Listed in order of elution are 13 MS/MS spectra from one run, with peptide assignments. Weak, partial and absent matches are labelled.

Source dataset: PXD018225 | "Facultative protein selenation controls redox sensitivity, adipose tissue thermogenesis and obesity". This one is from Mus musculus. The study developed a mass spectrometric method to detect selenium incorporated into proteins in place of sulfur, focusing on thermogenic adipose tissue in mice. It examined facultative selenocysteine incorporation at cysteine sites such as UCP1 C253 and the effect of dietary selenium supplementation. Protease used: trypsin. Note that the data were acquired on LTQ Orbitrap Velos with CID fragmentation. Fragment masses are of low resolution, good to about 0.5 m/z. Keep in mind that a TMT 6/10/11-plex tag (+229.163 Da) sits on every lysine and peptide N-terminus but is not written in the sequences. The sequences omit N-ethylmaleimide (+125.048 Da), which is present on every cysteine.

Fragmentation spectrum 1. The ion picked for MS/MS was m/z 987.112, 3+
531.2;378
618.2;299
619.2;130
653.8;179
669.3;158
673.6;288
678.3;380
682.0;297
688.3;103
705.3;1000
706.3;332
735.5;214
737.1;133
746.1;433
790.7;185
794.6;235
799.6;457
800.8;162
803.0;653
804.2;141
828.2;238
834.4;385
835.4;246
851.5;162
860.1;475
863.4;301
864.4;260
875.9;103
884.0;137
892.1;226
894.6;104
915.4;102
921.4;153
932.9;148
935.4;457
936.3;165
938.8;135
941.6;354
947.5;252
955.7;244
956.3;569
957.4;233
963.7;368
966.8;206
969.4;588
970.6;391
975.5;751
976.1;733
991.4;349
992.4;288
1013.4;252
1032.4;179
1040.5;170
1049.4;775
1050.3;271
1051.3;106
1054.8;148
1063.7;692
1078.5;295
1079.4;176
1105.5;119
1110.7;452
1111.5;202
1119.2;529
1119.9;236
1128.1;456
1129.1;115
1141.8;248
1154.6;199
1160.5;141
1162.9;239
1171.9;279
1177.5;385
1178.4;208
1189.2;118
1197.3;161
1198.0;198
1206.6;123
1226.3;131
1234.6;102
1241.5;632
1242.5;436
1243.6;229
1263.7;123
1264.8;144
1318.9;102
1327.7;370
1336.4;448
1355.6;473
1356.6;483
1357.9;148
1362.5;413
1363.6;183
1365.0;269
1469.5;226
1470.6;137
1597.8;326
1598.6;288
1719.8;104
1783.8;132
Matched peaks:
- 705.3: y8+
- 1049.4: y11+
- 1063.7: b17++
- 803.0: y16++
- 1241.5: b9+
- 956.3: b15++
- 1356.6: b10+ isotope
- 860.1: y17++
- 1355.6: b10+
- 935.4: y10+
- 1128.1: b18++
- 1336.4: b23++
- 1242.5: b9+ isotope
- 746.1: y15++
- 1362.5: y14+
- 834.4: y9+
- 1177.5: y12+
- 678.3: b4+
- 531.2: y6+
- 941.6: y18++
- 991.4: b7+
- 706.3: y8+ isotope
- 1597.8: b12+
- 863.4: b6+
- 618.2: y7+
- 682.0: y14++
- 1078.5: b8+
- 1598.6: b12+ isotope
- 1050.3: y11+ isotope
- 1141.8: y22++
- 892.1: b14++
- 1469.5: b11+
- 1178.4: y12+ isotope
- 1363.6: y14+ isotope
- 653.8: y13++
- 1032.4: y11-NH3+
- 1079.4: b8+ isotope
- 936.3: y10+ isotope
- 1160.5: y12-NH3+
- 1470.6: b11+ isotope
- 619.2: y7+ isotope
- 1234.6: b21-H2O++
Best match: Q(-nh3)SSYGQQSYNNQGQQNTESSGGQGGR
Confidence: very low
Could also be: QSSYGQ(-nh3)QSYNNQGQQNTESSGGQGGR - very low; QSSYGQQ(-nh3)SYNNQGQQNTESSGGQGGR - very low; QSSYGQQSYN(-nh3)NQGQQNTESSGGQGGR - very low

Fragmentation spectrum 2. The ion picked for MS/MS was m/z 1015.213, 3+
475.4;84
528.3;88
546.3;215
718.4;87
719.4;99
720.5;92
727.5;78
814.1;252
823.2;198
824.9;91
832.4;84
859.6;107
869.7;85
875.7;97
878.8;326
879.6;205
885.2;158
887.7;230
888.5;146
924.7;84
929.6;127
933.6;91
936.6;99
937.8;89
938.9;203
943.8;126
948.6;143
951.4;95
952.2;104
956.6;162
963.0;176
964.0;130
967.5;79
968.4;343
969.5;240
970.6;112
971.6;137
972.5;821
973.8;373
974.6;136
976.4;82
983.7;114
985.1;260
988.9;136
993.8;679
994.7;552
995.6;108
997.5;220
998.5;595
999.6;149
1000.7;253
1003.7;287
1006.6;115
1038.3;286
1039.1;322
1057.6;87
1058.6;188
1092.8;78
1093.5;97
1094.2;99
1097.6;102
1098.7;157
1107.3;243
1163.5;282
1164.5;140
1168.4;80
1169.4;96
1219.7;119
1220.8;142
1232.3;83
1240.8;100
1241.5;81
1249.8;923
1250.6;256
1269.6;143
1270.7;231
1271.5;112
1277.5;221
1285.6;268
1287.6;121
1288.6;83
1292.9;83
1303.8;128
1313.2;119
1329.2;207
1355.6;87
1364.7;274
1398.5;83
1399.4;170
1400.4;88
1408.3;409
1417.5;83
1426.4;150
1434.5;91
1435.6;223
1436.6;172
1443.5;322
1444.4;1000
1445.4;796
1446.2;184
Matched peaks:
- 1249.8: y21++
- 993.8: y16++
- 878.8: y14++ or b13-H2O++
- 1038.3: b16++
- 1270.7: y12+
- 887.7: b13++
- 1435.6: b24++
- 1277.5: b20++
- 546.3: b4+
- 823.2: b12++
- 1058.6: y17++
- 1098.7: y10+
- 1220.8: b19++
- 943.8: y15++
- 1287.6: b11+
- 1271.5: y12+ isotope
- 1094.2: y18++
- 719.4: y7+
- 1169.4: y11+
- 528.3: b4-H2O+
- 1057.6: b9+
- 475.4: b3+
- 832.4: y8+
- 1288.6: b11+ isotope
- 727.5: b6-NH3+
Best match: SASAPTLAETEKETAEHLN(deam)LAGTSR
Confidence: moderate

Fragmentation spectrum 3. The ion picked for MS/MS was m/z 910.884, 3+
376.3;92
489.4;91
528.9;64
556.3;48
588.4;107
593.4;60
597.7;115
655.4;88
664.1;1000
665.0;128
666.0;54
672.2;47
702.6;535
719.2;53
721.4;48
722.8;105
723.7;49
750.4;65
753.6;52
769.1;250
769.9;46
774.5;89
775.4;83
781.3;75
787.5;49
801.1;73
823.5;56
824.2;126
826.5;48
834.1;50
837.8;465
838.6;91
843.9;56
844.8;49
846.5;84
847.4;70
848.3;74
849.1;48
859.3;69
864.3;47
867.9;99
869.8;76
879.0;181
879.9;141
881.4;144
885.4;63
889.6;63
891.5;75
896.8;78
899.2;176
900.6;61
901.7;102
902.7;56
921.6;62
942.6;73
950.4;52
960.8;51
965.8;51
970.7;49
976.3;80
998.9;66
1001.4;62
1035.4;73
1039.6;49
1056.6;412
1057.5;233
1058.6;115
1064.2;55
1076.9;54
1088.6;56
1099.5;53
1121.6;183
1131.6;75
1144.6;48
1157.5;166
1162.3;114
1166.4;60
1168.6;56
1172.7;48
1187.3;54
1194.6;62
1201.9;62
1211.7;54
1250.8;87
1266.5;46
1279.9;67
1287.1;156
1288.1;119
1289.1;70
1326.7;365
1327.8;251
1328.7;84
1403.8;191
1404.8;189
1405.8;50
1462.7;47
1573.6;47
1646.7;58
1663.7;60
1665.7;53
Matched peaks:
- 664.1: b8++
- 702.6: y11++
- 837.8: b11++
- 1056.6: y8+
- 1326.7: b8+
- 1327.8: b8+ isotope
- 769.1: b10++
- 1057.5: y8+ isotope
- 1403.8: y11+
- 1404.8: y11+ isotope
- 597.7: y9++
- 588.4: y9-H2O++
- 376.3: y1+
- 489.4: y2+
- 846.5: y6+
- 843.9: y14++
- 1211.7: b7+
Best match: IETIKPADPLHPIANGDIK selected as M+1
Confidence: very high

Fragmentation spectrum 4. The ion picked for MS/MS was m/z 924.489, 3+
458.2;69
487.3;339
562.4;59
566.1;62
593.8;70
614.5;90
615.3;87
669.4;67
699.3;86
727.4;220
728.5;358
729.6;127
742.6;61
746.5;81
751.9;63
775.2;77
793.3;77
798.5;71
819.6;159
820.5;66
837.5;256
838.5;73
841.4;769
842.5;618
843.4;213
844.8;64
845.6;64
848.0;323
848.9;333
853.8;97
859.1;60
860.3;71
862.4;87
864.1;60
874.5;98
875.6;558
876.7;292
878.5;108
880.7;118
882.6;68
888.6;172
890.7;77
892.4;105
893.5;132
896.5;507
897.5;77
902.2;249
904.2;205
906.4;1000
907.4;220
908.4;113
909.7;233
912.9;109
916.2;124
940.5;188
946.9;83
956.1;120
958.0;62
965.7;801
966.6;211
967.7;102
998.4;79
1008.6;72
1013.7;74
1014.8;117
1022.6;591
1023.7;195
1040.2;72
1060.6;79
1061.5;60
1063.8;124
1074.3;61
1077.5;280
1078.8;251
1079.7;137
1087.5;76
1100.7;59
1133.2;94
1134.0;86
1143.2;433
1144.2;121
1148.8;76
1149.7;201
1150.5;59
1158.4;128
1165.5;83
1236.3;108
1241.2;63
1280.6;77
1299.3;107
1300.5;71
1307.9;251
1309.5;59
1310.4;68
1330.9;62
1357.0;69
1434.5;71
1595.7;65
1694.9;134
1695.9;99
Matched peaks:
- 965.7: y18++
- 841.4: y7+
- 1022.6: b19++
- 1143.2: b21++
- 728.5: y6+
- 487.3: y4+
- 848.9: y16++
- 848.0: b16++
- 1077.5: y9+
- 727.4: b6+
- 940.5: y8+
- 1694.9: b16+
- 729.6: y6+ isotope
- 1299.3: b24++
- 614.5: b5+
- 615.3: y5+
- 746.5: y14++
- 1060.6: y9-NH3+
- 1280.6: b11+
- 798.5: b15++
- 458.2: b3+
- 669.4: b12++
- 1595.7: b15+
- 1061.5: y9-NH3+ isotope
Best match: GGNVGIN(deam)SFGFGGSNVHVILQPNTR
Confidence: very high

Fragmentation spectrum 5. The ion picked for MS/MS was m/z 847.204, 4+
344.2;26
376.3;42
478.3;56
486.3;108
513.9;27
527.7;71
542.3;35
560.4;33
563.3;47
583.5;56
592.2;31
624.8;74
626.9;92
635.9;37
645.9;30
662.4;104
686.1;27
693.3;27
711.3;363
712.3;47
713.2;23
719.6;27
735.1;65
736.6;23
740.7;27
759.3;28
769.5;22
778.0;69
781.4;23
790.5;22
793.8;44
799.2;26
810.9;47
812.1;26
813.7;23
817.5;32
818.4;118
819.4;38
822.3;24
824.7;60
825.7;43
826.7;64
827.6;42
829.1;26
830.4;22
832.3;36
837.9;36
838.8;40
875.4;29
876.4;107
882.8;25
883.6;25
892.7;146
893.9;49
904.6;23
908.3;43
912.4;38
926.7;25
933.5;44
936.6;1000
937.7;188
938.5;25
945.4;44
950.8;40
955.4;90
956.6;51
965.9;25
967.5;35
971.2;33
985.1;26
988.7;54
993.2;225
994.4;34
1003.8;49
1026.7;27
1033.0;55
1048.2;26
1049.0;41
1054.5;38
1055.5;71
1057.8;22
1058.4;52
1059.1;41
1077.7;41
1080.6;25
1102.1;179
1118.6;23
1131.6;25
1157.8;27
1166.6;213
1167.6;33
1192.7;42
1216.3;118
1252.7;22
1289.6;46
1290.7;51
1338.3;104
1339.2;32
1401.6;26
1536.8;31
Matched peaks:
- 936.6: y14++
- 711.3: b4+
- 993.2: y15++
- 1102.1: y17++
- 892.7: y21+++
- 1216.3: y19++
- 486.3: b2+
- 662.4: y15+++
- 1338.3: y21++
- 955.4: b6+
- 1055.5: y9+
- 583.5: b3+
- 956.6: b6+ isotope
- 712.3: b4+ isotope
- 1192.7: y10+
- 1054.5: b7+
- 1401.6: b10+
- 1252.7: b9-H2O+
- 790.5: b5-H2O+
Best match: QQPQPFVQ(deam)SMLPQKPHFGAVEETFR
Confidence: very high

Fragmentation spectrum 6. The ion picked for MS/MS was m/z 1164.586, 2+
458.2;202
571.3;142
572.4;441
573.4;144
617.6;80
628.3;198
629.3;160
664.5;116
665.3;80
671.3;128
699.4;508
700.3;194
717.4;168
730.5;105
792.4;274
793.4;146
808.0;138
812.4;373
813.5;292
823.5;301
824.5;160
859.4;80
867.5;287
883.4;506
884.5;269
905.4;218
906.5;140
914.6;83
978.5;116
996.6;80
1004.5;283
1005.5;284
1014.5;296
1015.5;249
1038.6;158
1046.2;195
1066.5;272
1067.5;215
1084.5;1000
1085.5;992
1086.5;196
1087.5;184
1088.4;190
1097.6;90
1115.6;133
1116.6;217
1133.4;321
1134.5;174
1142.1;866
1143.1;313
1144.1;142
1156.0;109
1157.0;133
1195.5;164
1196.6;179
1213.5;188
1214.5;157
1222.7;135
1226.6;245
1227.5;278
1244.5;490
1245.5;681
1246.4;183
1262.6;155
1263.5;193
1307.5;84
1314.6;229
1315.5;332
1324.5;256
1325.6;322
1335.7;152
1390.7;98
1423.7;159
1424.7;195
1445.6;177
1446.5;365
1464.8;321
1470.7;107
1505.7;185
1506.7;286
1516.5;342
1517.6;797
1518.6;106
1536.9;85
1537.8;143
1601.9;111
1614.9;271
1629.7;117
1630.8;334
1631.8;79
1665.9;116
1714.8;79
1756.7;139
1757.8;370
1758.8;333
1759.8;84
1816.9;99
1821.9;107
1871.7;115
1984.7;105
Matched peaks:
- 1084.5: y11+
- 699.4: b4+
- 883.4: b6+
- 1244.5: b9+
- 572.4: y5+
- 812.4: b5+
- 1757.8: y18+
- 1516.5: y15+
- 1758.8: y18+ isotope
- 1014.5: b7+
- 884.5: b6+ isotope
- 1226.6: b9-H2O+
- 1314.6: y13+
- 458.2: b1+
- 628.3: b3+
- 700.3: b4+ isotope
- 1213.5: y12+
- 1196.6: y12-NH3+
- 1445.6: y14+
- 1195.5: y12-H2O+
- 1214.5: y12+ isotope
- 573.4: y5+ isotope
- 571.3: b2+
- 1756.7: b15+
- 1115.6: b8+
- 671.3: a4+
- 1629.7: y16+
- 1097.6: b8-H2O+
- 859.4: y8+
- 996.6: b7-H2O+
Best match: CIGAIAMTEPGAGS(fo)DLQGVR
Confidence: high

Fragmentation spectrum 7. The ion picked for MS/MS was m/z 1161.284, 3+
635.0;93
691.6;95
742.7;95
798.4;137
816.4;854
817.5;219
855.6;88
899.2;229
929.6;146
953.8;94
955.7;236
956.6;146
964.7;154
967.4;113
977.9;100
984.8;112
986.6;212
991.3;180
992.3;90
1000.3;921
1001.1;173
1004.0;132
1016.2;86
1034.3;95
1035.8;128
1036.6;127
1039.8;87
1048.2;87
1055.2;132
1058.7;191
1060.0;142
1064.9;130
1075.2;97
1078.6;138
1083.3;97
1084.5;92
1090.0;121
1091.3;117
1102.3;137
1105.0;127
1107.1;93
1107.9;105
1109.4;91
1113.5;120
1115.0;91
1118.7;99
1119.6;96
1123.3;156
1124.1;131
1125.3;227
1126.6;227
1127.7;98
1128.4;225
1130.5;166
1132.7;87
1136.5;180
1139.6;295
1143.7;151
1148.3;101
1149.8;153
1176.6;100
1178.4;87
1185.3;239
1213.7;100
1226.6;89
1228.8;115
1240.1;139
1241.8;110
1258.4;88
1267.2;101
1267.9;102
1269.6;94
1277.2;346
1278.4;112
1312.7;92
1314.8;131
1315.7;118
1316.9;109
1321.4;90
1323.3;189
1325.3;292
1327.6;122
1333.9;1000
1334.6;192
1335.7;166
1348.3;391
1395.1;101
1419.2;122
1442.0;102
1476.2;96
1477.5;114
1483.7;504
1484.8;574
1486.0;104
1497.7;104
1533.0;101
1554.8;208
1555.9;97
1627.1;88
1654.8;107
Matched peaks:
- 1333.9: b24++
- 1000.3: b17++ or y7+
- 816.4: y5+
- 1484.8: y12+ isotope
- 1483.7: y12+
- 1277.2: b23++
- 899.2: b15++
- 817.5: y5+ isotope
- 1554.8: y13+
- 964.7: b16++
- 929.6: y6+
- 798.4: b13++ or y5-H2O+
- 1113.5: y8+
- 1228.8: y9+ or y21++
- 1241.8: b22++
- 1555.9: y13+ isotope
- 1476.2: y26++
- 855.6: b14++
Best match: N(deam)ADLHSGTELIVDNSMAPASDLALPLETK
Confidence: high

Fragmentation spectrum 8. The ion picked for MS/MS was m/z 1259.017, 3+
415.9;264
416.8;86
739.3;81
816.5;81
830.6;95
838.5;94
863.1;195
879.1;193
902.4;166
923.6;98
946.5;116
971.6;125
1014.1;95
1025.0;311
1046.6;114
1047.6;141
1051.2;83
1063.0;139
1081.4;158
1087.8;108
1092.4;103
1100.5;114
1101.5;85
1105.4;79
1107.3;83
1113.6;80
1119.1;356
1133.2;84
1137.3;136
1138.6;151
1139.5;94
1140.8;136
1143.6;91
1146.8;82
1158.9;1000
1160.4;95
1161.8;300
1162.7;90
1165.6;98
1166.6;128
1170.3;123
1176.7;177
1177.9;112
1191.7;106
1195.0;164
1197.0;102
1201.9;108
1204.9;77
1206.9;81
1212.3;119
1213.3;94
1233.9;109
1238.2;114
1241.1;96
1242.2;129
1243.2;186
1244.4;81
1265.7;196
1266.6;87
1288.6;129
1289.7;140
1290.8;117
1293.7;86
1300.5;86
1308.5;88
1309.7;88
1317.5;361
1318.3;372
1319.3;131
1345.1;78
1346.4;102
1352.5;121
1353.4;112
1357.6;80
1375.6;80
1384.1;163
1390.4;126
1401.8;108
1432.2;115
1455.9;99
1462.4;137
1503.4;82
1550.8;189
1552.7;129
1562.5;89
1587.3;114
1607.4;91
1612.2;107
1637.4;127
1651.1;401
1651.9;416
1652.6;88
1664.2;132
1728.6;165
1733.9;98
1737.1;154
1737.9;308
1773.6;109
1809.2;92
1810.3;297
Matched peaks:
- 1025.0: y14++
- 863.1: b18++
- 902.4: b8-H2O+
- 1552.7: b16+
- 1046.6: y5+
- 1401.8: y8+
- 1165.6: b11+
- 830.6: y3+
Best match: APGFGGFGSSAVSGGSTAAMITETIIETDKPK selected as M+3
Confidence: high

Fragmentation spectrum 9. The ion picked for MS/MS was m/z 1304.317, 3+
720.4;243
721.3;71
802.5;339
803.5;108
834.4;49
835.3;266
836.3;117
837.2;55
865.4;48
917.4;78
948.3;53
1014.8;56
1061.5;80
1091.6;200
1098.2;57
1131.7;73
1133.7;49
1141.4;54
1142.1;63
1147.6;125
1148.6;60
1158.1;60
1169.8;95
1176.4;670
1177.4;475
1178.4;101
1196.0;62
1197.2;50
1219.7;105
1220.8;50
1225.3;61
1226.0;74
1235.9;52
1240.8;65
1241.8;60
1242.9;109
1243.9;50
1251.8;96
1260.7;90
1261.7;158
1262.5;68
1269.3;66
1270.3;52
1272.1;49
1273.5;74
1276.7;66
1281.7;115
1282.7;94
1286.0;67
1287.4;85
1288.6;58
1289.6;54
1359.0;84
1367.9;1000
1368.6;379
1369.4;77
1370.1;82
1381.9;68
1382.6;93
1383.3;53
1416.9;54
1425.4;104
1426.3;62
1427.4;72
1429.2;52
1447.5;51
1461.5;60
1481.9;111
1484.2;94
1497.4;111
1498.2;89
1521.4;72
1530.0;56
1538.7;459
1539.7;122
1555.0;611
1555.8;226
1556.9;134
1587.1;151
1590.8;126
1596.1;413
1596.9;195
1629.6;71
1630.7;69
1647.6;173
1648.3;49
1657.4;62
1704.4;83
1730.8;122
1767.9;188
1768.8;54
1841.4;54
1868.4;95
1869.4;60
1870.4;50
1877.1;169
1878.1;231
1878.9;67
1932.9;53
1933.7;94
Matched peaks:
- 1367.9: y24++
- 1176.4: b7+
- 1555.0: b26++
- 1177.4: b7+ isotope
- 1538.7: y27++
- 1596.1: y28++
- 802.5: y5+
- 835.3: b4+
- 720.4: b3+
- 1767.9: b30++
- 1647.6: b28++
- 1147.6: y8+
- 836.3: b4+ isotope
- 1481.9: y26++
- 1497.4: b25++
- 1242.9: y22++
- 803.5: y5+ isotope
- 1425.4: y25++
- 1382.6: b23++
- 1061.5: b6+
- 917.4: y6+
- 721.3: b3+ isotope
- 1276.7: y9+
- 1225.3: b20++
- 1148.6: y8+ isotope
- 865.4: b11++
Best match: FCDDILDSYFRPGPGGVSPAGQEMVDANLQK selected as M+1
Confidence: low
Could also be: FCDDILDSYFRPGPGGVSPAGQ(deam)EMVDANLQK - very low

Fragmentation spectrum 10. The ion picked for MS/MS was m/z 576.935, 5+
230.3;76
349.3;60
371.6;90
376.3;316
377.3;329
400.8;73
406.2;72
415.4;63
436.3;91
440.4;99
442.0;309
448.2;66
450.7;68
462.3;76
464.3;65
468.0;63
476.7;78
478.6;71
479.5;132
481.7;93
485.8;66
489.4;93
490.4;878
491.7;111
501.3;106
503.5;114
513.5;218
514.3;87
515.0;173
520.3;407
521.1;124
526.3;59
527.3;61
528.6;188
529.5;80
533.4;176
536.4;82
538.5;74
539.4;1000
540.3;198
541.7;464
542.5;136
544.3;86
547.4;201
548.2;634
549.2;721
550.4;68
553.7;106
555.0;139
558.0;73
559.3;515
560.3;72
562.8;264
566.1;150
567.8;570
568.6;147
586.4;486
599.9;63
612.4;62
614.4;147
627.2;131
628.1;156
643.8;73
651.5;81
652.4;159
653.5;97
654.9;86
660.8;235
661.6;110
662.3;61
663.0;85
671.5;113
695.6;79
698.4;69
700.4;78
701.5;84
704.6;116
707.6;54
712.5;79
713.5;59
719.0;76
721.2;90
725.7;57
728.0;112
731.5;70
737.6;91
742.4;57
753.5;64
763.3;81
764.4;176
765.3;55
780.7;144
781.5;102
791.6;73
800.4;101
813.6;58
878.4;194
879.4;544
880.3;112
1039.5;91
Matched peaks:
- 539.4: y2+
- 377.3: y4++
- 376.3: y1+
- 540.3: y2+ isotope
- 652.4: y3+
- 614.4: b4+
- 780.7: b14++
- 704.6: y11++
- 671.5: b12++
- 501.3: b3+
- 753.5: y4+
- 813.6: y13++
- 742.4: b5+
Best match: ISALQSAGVVVSMSPAQLGTTIYK selected as M+1
Confidence: high

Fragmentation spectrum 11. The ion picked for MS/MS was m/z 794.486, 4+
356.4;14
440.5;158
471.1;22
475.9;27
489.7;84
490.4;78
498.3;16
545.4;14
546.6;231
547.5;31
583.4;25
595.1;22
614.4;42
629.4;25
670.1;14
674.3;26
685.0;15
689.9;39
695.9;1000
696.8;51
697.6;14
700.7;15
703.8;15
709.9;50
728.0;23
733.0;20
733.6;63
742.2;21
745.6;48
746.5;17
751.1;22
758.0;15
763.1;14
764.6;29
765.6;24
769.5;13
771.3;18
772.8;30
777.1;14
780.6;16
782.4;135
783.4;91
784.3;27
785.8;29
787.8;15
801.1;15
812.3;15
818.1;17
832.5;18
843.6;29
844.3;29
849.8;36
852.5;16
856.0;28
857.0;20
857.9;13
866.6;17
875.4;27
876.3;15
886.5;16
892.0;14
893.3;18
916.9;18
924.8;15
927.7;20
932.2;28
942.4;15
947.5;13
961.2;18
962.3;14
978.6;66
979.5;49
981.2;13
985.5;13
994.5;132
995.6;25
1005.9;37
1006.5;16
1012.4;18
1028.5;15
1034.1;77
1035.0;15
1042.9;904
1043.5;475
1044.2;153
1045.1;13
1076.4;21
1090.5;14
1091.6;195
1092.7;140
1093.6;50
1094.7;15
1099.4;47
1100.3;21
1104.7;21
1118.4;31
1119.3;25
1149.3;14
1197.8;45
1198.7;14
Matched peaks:
- 695.9: y20+++
- 1042.9: y20++
- 546.6: b9++
- 1091.6: b9+
- 440.5: b7++
- 1092.7: b9+ isotope
- 782.4: b6+
- 994.5: y19++
- 489.7: b8++
- 978.6: b8+
- 614.4: b4+
- 764.6: b6-H2O+
- 843.6: y7+
- 856.0: b15++
- 629.4: y5+
Best match: IITGPAPVLPPAALR(me)TPTPAGPTIMPLIR
Confidence: low

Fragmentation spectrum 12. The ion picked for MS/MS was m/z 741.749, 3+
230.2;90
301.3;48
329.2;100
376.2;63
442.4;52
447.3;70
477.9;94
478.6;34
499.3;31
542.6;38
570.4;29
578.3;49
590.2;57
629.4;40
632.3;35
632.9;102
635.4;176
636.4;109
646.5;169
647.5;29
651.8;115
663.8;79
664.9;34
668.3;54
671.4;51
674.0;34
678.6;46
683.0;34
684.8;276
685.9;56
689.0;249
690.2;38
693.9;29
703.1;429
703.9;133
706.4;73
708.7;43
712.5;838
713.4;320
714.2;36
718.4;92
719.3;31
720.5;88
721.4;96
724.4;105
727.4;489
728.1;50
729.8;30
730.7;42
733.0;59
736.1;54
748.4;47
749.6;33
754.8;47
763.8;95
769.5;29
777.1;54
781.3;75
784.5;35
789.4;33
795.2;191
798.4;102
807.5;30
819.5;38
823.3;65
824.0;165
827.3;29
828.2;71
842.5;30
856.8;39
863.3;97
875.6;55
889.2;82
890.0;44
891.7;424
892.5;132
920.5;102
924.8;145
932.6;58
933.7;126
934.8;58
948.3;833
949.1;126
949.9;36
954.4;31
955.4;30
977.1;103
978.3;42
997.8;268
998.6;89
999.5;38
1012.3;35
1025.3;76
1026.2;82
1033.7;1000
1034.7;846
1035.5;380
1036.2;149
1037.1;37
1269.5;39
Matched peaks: nothing assigned
Best match: none found

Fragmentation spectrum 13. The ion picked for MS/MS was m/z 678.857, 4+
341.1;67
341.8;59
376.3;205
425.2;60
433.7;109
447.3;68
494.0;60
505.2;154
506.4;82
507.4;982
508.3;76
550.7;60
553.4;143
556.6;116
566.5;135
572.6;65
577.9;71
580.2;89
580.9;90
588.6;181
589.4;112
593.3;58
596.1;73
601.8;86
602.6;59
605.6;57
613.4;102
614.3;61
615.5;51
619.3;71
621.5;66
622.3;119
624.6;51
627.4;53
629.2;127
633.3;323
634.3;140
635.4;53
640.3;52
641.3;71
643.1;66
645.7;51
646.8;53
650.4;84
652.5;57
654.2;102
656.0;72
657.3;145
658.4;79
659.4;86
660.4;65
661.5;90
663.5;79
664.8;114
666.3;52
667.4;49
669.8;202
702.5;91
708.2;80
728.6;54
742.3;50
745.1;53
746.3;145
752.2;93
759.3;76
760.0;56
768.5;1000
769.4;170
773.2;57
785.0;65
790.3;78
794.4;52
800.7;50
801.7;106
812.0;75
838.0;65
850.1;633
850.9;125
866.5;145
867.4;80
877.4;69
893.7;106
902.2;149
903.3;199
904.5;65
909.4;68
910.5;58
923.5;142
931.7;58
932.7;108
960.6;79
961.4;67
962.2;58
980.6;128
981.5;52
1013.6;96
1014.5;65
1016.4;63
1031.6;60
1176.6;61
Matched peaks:
- 768.5: y13++
- 507.4: b7++
- 850.1: y14++
- 633.3: y5+
- 505.2: y4+
- 902.2: b14++
- 746.3: y6+
- 866.5: b6+
- 553.4: b3+
- 923.5: y15++
- 634.3: y5+ isotope
- 980.6: y16++ or y8+
- 1013.6: b7+
- 867.4: b6+ isotope
- 909.4: y7+
- 1014.5: b7+ isotope
- 1176.6: b8+
Best match: LPLQANFYPMPVMAYIQDSQR selected as M+1
Confidence: very high